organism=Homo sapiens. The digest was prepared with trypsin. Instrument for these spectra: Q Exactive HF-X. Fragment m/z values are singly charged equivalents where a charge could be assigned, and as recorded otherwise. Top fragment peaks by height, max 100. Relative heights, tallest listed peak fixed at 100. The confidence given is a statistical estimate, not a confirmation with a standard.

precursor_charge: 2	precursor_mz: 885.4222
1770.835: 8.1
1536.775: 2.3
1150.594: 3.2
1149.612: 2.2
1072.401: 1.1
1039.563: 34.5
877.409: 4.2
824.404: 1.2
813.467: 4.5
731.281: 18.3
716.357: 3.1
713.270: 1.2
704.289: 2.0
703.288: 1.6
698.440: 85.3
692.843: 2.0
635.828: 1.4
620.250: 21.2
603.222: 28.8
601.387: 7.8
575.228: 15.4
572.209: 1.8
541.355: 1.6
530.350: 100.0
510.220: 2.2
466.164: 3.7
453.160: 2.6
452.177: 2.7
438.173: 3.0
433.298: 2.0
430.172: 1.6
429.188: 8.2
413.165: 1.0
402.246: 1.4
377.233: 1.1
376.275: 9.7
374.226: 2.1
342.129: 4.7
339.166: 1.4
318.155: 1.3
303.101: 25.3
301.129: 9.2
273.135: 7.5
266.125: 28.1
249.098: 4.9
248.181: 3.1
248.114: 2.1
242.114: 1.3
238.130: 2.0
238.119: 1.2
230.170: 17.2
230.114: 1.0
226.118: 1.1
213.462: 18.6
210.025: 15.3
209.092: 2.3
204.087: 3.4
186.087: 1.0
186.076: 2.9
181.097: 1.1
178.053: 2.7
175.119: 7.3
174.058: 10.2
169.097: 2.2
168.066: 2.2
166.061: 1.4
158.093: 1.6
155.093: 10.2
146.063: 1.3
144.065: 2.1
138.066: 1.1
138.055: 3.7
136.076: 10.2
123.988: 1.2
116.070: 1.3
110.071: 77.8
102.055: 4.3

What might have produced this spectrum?
(+42.01)-MEYHQPEDPAPGK(+229.16) (99%)

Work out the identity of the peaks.
y1+ 376.275 | y2+ 433.298 | y3+ 530.350 | y4+ 601.387 | y5+ 698.440 | y6+ 813.467 | y8+ 1039.563 | b1+ 174.058 | b2+ 303.101 | b3+ 466.164 | b4+ 603.222 | b5+ 731.281 | b8+ 1072.401 | y9-H2O+ 1149.612 | y9-NH3+ 1150.594 | b5-H2O+ 713.270 | a1+ 146.063 | a3+ 438.173 | a4+ 575.228 | a5+ 703.288 | int. PA 169.097 | int. QP 226.118 | int. HQ-CO 238.130 | int. HQ 266.125 | int. YH-CO 273.135 | int. YH 301.129 | int. PED 342.129 | int. EDPA 413.165 | int. YHQ 429.188 | int. EYH 430.172 | int. PEDPA 510.220 | E immonium 102.055 | H immonium 110.071 | Y immonium 136.076 | intact tag 230.170

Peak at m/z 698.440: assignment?
m/z 698.440 is labelled y5+, which refers to the last 5 residues (PAPGK), charge 1+.